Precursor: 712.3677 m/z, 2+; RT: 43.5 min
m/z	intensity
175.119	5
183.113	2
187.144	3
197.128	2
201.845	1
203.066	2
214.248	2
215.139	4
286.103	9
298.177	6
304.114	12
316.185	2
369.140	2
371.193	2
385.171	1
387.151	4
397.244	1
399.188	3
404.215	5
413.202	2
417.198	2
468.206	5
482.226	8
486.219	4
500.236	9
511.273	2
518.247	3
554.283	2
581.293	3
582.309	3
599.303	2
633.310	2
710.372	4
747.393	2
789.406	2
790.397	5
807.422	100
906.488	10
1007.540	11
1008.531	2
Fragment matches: 175.119 -> y1 +R, 511.273 -> y5, 582.309 -> y6 +A, 710.372 -> y8 +GA, 807.422 -> y9 +P, 404.215 -> y9++, 906.488 -> y10 +V, 1007.540 -> y11 +T, 203.066 -> b2 +SD, 304.114 -> b3 +T, 417.198 -> b4 +L, 518.247 -> b5 +T, 790.397 -> y9-NH3, 286.103 -> b3-H2O, 399.188 -> b4-H2O, 500.236 -> b5-H2O, 599.303 -> b6-H2O, 187.144 -> internal TL-CO, 197.128 -> internal VP, 215.139 -> internal TL, 298.177 -> internal TVP, 316.185 -> internal TLT
Peptide call: SDTLTVPGAAAAGHR
Certainty: confident, 99%
Error: -0.5 ppm
Cleavages seen: 9 of 14
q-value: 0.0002
From protein: Cyclic nucleotide-gated channel beta-1 (Cngb1, E1AZ71)
Residues: 574-588
Neutral mass: 1422.721 Da
Residues whose order the peaks leave open: S1-D2, G8-A9, A11-H14

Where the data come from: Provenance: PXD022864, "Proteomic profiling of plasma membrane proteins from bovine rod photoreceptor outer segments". Species listed for the study: Bos taurus and Mus musculus. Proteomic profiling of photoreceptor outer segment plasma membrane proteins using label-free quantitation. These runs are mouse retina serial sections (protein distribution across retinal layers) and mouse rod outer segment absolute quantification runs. Proteins were proteolysed with trypsin. Peptides were fragmented with HCD and the spectra were recorded on Q Exactive HF.